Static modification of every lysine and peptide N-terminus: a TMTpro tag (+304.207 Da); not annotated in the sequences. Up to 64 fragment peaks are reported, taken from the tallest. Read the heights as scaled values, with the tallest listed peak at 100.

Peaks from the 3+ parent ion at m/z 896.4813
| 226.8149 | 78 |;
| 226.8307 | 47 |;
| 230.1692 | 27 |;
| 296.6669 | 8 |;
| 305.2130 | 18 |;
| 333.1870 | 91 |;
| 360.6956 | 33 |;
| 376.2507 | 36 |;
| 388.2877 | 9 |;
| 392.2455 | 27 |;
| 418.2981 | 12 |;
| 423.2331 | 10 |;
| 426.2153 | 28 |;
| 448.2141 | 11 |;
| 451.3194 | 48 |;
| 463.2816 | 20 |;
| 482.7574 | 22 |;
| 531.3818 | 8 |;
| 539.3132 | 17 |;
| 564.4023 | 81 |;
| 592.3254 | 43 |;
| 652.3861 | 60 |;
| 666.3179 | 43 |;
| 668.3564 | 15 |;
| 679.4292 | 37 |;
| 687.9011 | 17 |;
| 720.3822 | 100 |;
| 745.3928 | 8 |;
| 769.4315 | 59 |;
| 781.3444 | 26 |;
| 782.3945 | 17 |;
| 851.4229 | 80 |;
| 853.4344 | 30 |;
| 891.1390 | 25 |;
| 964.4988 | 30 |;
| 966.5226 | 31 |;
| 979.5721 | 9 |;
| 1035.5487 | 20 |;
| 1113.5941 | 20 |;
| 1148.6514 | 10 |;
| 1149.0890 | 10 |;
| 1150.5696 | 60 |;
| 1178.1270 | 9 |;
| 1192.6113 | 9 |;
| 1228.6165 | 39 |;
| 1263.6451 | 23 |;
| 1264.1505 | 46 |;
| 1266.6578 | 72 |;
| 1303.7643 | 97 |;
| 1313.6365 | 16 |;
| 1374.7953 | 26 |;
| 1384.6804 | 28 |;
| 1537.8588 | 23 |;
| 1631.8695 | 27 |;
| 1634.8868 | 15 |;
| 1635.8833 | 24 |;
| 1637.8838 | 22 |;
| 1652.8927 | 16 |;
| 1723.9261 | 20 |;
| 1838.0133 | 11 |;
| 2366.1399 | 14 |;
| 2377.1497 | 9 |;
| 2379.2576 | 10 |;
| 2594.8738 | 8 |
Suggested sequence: SAEQMLADYAPLNKVDSAR
Conf.: firm
Formula: C104[13C]14H193N27[15N]4O37S | Calculated monoisotopic mass: 2686.4245 Da | Share of listed intensity explained: 47% | Bond coverage: 13 of 18 | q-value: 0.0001 | Measured neutral mass: 2686.422 Da | Stretches of unproven order: P11-N13, K14-V15, S17-R19
Peak assignments:
- 720.38: b4
- 1303.76: y9
- 333.19: y3
- 851.42: b5
- 652.39: y9 2+
- 1150.57: b8
- 769.43: y11 2+
- 592.33: b3
- 964.50: b6
- 1384.68: b10
- 392.25: b1
- 1374.80: y10
- 1635.88: y12-H2O 13C
- 1537.86: y11
- 1723.93: y13
- 1035.55: b7
- 463.28: b2
- 305.21: whole tag
- 687.90: y10 2+
- 1313.64: b9
- 1652.89: y12
- 1634.89: y12-H2O
- 448.21: y4
- 979.57: y6
- 1178.13: b16 2+

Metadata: Protease for the digest: trypsin. MS/MS acquired on Orbitrap Fusion Lumos.